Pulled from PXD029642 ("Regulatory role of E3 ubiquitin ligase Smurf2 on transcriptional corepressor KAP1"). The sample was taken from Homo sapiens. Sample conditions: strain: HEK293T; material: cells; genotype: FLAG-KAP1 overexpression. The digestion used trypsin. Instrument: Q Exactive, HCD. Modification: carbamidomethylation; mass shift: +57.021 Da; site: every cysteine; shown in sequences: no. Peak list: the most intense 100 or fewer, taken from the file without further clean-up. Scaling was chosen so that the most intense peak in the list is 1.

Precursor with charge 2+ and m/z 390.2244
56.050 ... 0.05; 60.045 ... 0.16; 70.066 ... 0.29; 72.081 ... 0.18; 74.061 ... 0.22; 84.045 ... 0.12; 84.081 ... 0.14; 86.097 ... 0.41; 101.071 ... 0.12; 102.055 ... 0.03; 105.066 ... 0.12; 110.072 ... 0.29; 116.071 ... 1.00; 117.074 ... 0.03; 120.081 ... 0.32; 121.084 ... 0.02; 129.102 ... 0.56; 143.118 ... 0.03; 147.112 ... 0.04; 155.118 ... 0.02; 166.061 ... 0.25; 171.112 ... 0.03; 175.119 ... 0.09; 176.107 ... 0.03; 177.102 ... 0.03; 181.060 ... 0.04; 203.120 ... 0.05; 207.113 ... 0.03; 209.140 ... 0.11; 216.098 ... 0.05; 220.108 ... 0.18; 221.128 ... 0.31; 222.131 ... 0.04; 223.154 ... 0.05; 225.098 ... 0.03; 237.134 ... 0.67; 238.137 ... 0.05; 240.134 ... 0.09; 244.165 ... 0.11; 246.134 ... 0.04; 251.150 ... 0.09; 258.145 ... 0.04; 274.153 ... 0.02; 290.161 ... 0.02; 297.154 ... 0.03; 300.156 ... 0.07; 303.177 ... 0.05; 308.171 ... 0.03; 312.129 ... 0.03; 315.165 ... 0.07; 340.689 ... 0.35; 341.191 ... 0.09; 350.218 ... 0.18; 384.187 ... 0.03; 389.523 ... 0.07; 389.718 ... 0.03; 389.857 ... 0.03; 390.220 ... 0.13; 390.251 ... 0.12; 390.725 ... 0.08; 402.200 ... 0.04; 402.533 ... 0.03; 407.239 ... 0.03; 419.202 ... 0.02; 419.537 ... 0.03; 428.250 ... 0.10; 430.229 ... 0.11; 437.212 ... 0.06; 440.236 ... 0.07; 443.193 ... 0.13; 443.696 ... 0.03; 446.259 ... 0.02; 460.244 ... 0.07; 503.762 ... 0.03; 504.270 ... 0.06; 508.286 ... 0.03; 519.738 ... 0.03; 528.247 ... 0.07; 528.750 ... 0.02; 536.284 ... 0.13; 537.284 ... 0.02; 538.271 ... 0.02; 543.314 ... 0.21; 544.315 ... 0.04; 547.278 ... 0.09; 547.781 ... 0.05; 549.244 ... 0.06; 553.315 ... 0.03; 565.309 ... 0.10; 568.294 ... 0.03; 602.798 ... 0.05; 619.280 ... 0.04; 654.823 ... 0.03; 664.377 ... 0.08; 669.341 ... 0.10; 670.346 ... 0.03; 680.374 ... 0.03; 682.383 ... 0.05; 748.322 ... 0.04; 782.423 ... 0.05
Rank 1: VHIGEKP
Confidence: very high, 99%
Monoisotopic mass: 778.4337 Da
Mass error: +0.7 ppm
Share of listed intensity explained: 53%
Observed mass: 778.434 Da
Order not fixed by the main ion series: none
Identified fragments:
m/z 116.071: y1
m/z 237.134: b2
m/z 86.097: imm. L/I
m/z 340.689: y6²⁺
m/z 110.072: imm. H
m/z 70.066: imm. P
m/z 543.314: y5
m/z 350.218: b3
m/z 72.081: imm. V
m/z 84.081: imm. K-NH3
m/z 536.284: b5
m/z 84.045: imm. E-H2O
m/z 209.140: a2
m/z 430.229: y4
m/z 244.165: y2
m/z 428.250: internal-IGEK
m/z 240.134: internal-EK-H2O
m/z 341.191: y6²⁺ M+1
m/z 251.150: internal-HI
m/z 664.377: b6
m/z 300.156: internal-IGE
m/z 315.165: internal-GEK
m/z 437.212: internal-HIGE
m/z 238.137: b2 M+1
m/z 223.154: internal-HI-CO
m/z 544.315: y5 M+1
m/z 258.145: internal-EK
m/z 308.171: internal-HIG
m/z 680.374: y6
m/z 297.154: internal-GEK-H2O
m/z 508.286: a5
m/z 171.112: internal-IG
m/z 117.074: y1 M+1
m/z 407.239: b4
m/z 143.118: internal-IG-CO
m/z 102.055: imm. E
m/z 537.284: b5 M+1